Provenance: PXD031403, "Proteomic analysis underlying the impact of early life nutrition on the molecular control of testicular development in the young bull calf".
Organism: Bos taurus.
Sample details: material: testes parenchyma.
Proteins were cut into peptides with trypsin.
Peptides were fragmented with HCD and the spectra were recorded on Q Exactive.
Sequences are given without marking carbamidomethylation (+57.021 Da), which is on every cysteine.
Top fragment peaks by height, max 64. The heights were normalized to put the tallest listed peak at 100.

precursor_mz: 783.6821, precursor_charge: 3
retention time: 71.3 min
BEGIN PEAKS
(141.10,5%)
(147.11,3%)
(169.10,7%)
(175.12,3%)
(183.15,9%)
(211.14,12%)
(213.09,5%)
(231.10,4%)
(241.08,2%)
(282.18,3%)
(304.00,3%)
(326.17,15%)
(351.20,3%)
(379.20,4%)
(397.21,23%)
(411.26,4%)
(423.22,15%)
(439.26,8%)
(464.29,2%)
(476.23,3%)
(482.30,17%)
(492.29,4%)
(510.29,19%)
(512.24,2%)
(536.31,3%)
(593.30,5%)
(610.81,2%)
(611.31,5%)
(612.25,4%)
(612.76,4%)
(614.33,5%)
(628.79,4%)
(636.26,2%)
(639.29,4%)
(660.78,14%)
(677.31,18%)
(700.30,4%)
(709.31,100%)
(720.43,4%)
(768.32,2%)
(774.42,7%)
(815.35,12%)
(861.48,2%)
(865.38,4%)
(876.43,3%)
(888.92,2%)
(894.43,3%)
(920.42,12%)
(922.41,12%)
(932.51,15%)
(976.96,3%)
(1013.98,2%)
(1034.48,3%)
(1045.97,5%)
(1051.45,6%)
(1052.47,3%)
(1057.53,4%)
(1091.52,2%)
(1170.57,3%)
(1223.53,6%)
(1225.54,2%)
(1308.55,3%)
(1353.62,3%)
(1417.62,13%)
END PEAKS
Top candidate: EEPRVPWM[Oxidation]EQEGPEYWDR
Assignment confidence: highly likely
Other candidates: none
Calculated mass: 2348.0168 Da | Error: +3.3 ppm | Matched intensity: 14% | Measured neutral mass: 2348.024 Da | Order taken from the database: P3-R4, P6-W7, E9-Q10, W16-D17
Interpreted peaks: 175.12 = y(1) | 231.10 = a(2) | 241.08 = b(2)-18 | 476.23 = y(3) | 512.24 = b(4) | 593.30 = b(5)-18 | 611.31 = b(5) | 639.29 = y(4) | 768.32 = y(5) | 865.38 = y(6) | 876.43 = b(7)-18 | 894.43 = b(7) | 922.41 = y(7) | 1013.98 = y(16)-64^2 | 1045.97 = y(16)^2 | 1051.45 = y(8) | 1308.55 = y(10)
Another precursor seems to contribute: APLDIPIPDPPPKDDEM[Oxidation]ETDK [z=3] - 147.11 = y(1) | 169.10 = b(2) | 282.18 = b(3) | 397.21 = b(4) | 510.29 = b(5) | 932.51 = b(9) | 1417.62 = y(12)